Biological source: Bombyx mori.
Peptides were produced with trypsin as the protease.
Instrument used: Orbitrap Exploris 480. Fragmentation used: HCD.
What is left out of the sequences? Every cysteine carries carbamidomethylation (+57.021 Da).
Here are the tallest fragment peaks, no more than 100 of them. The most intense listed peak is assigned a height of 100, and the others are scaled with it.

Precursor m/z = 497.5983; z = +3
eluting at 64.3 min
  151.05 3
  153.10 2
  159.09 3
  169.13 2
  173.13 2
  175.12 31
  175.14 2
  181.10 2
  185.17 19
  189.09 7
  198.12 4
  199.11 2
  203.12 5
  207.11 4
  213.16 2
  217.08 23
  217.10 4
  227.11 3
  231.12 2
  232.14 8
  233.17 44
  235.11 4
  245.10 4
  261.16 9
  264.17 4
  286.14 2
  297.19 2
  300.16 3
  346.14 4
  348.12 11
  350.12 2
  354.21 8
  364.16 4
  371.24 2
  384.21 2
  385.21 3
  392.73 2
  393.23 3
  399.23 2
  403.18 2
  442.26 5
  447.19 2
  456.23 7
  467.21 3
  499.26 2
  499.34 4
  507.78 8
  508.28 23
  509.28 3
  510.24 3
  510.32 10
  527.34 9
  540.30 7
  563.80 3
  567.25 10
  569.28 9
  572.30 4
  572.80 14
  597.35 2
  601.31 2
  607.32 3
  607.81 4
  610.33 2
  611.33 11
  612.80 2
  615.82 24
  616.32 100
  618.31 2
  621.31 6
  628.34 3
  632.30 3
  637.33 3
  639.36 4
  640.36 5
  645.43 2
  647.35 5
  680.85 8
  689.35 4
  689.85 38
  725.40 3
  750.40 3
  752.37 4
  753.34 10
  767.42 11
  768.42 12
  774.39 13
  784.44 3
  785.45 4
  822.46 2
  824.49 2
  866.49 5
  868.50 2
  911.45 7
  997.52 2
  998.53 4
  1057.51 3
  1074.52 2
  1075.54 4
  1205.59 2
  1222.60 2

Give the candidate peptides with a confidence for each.
LFSEMVQEPVRR [99%]

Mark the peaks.
a2 233.17
y1 175.12
y10 2+ 615.82
int. SEM 348.12
y6-NH3 767.42
y4-NH3 510.32
y4 527.34
b2 261.16
y8 2+ 507.78
y7 2+ 442.26
y7-NH3 866.49
y11 2+ 689.35
y5-NH3 639.36
y4 2+ 264.17
y9 2+ 572.30
y6 784.44
y6 2+ 392.73
int. SEMV 447.19
y8-NH3 997.52
y6-NH3 2+ 384.21

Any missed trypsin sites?
1 missed: after R11.

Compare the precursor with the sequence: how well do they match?
Theoretical m/z = 497.5977, thus error = +1.3 ppm.